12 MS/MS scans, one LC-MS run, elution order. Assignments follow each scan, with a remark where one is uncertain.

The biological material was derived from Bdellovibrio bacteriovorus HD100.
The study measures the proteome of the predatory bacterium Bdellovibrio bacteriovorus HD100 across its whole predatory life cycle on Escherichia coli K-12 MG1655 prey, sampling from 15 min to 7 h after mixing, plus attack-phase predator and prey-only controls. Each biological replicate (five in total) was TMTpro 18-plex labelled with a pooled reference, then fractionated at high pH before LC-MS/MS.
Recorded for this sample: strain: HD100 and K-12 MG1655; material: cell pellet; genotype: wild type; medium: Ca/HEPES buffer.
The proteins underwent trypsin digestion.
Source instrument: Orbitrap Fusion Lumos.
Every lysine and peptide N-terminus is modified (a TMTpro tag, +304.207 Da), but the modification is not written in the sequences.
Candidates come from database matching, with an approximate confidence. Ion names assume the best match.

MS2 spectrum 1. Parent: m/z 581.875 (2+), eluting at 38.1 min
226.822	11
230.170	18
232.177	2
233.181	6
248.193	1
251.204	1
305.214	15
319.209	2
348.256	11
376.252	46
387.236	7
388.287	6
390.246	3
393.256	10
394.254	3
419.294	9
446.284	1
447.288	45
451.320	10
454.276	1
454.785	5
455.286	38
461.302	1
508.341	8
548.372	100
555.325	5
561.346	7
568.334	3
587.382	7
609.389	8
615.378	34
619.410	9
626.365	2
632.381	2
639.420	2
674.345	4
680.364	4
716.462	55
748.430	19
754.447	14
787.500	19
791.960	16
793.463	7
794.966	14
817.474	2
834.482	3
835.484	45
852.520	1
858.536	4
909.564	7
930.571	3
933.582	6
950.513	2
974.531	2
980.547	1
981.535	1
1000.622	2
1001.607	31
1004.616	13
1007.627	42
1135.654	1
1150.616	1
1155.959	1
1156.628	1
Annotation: none
Call: unassigned

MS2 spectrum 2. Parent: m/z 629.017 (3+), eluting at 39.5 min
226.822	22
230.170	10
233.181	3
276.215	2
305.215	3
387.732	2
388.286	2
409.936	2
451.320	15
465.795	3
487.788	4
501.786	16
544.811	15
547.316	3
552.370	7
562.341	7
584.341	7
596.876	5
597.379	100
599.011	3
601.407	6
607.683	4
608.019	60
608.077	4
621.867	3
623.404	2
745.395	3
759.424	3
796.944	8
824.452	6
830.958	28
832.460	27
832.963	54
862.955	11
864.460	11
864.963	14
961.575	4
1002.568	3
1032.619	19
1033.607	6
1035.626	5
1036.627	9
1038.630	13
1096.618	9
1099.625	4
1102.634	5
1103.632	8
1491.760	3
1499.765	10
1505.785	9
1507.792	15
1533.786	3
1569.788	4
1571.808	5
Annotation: none
Call: not identified

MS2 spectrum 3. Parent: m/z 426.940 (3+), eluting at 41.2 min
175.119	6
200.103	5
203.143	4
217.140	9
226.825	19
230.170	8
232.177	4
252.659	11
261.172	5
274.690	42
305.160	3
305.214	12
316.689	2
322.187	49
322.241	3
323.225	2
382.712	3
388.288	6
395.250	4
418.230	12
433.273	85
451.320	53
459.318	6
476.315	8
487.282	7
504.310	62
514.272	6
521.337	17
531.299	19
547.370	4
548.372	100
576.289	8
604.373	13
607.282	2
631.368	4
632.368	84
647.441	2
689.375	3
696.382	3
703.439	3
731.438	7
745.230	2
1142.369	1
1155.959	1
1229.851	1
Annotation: 451.320 = y1 | 548.372 = y2 | 274.690 = y2 2+ | 647.441 = y3 | 504.310 = b2 | 632.368 = b4 | 731.438 = b5 | 487.282 = b2-NH3 | 476.315 = a2 | 604.373 = a4 | 703.439 = a5 | 305.214 = cleaved tag
Call: AQGAVPK
Reliability: 45%
Not ruled out: QAGAVPK (prob. 15%)
The order of two neighbouring residues is in doubt.

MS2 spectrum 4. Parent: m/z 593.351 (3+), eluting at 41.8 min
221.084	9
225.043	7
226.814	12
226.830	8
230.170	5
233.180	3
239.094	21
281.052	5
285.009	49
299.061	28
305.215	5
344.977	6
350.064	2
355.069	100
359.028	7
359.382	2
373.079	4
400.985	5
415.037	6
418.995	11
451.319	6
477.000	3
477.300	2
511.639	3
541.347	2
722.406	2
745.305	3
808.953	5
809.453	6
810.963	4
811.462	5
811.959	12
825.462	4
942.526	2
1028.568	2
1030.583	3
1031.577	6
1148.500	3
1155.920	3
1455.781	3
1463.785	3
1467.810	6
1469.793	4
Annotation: none
Call: no peptide assigned

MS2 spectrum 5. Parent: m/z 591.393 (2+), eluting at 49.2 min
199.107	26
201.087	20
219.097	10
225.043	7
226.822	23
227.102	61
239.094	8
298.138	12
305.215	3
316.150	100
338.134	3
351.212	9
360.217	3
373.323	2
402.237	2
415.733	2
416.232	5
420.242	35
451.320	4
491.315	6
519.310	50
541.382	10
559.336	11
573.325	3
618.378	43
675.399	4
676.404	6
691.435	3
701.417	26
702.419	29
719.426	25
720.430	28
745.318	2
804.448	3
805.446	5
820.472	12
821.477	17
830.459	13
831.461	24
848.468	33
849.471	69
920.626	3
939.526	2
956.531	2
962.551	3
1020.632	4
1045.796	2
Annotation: none
Call: not identified

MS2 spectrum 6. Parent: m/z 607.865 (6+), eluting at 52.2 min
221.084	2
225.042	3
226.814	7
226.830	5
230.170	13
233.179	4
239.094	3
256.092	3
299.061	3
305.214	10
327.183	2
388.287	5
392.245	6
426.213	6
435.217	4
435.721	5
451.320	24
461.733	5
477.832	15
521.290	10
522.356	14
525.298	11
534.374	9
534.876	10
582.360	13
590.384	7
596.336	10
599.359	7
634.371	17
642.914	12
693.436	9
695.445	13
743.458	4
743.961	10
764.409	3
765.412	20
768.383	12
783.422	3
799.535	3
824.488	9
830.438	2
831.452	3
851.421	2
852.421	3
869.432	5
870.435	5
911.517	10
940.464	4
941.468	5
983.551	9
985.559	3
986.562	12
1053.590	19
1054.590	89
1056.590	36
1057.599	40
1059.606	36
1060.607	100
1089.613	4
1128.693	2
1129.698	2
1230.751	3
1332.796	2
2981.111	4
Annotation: none
Call: not identified

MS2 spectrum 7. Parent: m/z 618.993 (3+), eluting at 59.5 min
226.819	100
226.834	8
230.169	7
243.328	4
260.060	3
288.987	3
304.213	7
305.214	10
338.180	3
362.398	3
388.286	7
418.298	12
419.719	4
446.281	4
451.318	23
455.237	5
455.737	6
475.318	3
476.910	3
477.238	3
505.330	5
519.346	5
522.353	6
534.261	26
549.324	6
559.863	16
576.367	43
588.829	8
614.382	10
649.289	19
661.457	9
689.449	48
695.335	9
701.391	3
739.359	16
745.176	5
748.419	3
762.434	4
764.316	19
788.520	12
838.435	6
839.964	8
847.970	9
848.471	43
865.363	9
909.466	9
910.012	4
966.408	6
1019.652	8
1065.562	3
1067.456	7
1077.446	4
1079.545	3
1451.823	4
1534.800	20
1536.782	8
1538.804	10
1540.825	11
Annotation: none
Call: unknown
Seems to contain ions of: TSMDVAIVEKR (3+, m/z 619.70): 739.359 = b4 | 838.435 = b5 | 909.466 = b6 | 1019.652 = y6 | 1451.823 = y10

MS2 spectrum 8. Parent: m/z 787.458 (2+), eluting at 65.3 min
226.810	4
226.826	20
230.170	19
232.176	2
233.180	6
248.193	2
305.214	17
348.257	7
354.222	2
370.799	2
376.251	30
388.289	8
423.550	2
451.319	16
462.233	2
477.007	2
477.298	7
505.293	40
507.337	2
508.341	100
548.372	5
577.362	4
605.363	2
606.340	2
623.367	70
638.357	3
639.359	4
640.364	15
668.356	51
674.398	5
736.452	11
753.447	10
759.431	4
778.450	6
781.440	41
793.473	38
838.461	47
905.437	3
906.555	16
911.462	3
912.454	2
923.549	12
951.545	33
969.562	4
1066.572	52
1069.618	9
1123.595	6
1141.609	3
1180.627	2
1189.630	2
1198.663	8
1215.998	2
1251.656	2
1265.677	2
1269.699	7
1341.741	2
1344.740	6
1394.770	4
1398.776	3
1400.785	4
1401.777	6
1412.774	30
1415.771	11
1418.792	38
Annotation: none
Call: no reliable match

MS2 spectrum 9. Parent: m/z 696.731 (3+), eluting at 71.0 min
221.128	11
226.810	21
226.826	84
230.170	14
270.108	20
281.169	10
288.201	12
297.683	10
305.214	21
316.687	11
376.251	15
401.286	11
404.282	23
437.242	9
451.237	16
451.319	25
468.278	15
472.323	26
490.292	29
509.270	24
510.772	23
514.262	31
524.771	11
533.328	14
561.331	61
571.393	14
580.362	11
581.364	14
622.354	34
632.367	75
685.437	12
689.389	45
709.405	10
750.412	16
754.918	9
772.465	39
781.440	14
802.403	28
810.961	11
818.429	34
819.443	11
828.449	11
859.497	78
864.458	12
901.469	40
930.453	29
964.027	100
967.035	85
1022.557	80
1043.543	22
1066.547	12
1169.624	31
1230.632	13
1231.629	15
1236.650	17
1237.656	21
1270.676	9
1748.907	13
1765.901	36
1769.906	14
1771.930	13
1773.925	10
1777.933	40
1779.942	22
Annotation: 451.319 = y1 | 580.362 = y2 | 709.405 = y3 | 810.961 = y11 2+ | 468.278 = b1 | 581.364 = b2 | 781.440 = b4 | 754.918 = b10 2+ | 819.443 = b11 2+ | 305.214 = cleaved tag
Call: YLAESLRLEEEK
Reliability: 75%
Not ruled out: none
Probable co-eluting peptide: ANAAGETFYSSNVALIR (3+, m/z 696.70): 288.201 = y2 | 401.286 = y3 | 472.323 = y4 | 490.292 = b2 | 561.331 = b3 | 571.393 = y5 | 632.367 = b4 | 685.437 = y6 | 689.389 = b5 | 772.465 = y7 | 818.429 = b6 | 859.497 = y8 | 1022.557 = y9 | 1066.547 = b8 | 1169.624 = y10 | 1270.676 = y11

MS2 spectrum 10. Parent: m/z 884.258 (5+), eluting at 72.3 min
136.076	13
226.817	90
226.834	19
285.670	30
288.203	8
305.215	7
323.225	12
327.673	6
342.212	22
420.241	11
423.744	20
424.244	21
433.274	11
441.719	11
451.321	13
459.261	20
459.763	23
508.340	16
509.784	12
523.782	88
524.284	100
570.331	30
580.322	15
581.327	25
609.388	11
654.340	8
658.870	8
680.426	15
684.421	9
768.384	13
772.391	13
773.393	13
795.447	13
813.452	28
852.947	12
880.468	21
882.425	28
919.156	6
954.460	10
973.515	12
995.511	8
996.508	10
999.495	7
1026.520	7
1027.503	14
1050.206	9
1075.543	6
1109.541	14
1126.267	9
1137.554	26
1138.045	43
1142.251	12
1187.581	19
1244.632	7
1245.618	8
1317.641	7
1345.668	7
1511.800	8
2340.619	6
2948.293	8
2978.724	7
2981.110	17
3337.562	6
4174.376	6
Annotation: none
Call: unassigned

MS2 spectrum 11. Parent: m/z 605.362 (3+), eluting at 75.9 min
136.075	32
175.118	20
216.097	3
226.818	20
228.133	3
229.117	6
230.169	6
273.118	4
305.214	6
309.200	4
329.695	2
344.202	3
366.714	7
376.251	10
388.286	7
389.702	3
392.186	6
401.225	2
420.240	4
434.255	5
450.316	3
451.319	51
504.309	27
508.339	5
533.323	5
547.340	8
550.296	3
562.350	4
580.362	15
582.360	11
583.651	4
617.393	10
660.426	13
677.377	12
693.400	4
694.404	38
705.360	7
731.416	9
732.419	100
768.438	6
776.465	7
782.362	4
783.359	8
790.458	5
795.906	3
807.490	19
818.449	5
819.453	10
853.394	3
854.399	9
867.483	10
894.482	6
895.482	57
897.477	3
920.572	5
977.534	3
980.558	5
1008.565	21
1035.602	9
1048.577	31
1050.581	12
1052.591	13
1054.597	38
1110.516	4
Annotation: 451.319 = y1 | 580.362 = y2 | 694.404 = y3 | 807.490 = y4 | 920.572 = y5 | 376.251 = b1 | 504.309 = b2 | 617.393 = b3 | 562.350 = y2-H2O | 677.377 = y3-NH3 | 790.458 = y4-NH3 | 136.075 = imm Y | 305.214 = cleaved tag
Call: AQLNYLINEK
Reliability: 98%
Not ruled out: none
Monoisotopic mass: 1813.0595 Da
Bond coverage: 8 of 9

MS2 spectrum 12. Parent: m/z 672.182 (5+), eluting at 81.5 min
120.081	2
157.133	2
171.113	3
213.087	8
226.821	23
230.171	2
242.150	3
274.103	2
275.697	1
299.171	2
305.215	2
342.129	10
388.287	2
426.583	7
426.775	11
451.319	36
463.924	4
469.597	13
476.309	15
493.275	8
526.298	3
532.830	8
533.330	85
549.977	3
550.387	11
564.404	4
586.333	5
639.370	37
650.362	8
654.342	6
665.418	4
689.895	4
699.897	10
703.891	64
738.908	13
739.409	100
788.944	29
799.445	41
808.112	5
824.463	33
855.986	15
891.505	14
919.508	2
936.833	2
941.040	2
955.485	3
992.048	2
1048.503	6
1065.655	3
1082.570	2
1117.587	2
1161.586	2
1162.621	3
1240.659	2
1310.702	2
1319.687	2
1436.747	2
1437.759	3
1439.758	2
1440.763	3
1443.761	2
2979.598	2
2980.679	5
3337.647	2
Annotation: none
Call: no reliable match